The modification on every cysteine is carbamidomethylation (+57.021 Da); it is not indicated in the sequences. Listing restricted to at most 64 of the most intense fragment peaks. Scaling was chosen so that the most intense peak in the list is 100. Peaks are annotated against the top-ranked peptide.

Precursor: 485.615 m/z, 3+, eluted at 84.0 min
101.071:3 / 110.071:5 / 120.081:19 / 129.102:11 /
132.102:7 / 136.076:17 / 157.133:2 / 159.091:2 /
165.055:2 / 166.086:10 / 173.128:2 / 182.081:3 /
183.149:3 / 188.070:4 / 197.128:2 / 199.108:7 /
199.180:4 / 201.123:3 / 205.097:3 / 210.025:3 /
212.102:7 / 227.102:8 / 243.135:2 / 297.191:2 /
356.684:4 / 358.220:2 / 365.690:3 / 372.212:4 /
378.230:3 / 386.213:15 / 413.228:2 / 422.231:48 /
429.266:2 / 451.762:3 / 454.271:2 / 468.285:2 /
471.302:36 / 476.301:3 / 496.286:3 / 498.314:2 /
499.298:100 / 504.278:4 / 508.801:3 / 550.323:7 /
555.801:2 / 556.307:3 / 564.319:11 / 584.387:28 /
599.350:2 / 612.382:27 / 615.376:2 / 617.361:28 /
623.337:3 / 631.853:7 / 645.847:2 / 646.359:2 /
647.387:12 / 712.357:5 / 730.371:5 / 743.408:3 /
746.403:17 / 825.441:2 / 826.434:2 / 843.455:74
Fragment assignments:
- y1+, 132.102
- y4+, 504.278
- y5+, 617.361
- y6+, 746.403
- y7+, 843.455
- y7++, 422.231
- y11++, 599.350
- b4+, 386.213
- b5+, 499.298
- b6+, 612.382
- y2-H2O+, 243.135
- y7-H2O+, 825.441
- y7-NH3+, 826.434
- y7-H2O++, 413.228
- a4+, 358.220
- a5+, 471.302
- a6+, 584.387
- PE-CO internal, 199.108
- PE internal, 227.102
- PELR internal, 496.286
- PELRSE internal, 712.357
Proposed sequence: RTGAIIPELRSEL
How sure: 99%
Not ruled out: none in contention
PTMs: none
Share of listed intensity explained: 69%
Cleavages seen: 8 of 12
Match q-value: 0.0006
From protein: 5'-nucleotidase domain-containing protein 3 (NT5DC3, Q86UY8)
Observed mass: 1453.823 Da
Residues the ladder does not order: R1-T2, G3-A4, R10-E12

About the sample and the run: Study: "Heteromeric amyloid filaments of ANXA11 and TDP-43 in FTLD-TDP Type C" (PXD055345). The sample was sourced from Homo sapiens. Experimental condition: material: prefrontal cortex, sarkosyl-insoluble filament extract; clinical group: FTLD-TDP type C; extract: sarkosyl-insoluble, chymotrypsin digest; fraction: 4. The sample was digested using chymotrypsin. Spectra were acquired by HCD fragmentation; the instrument was Q Exactive Plus.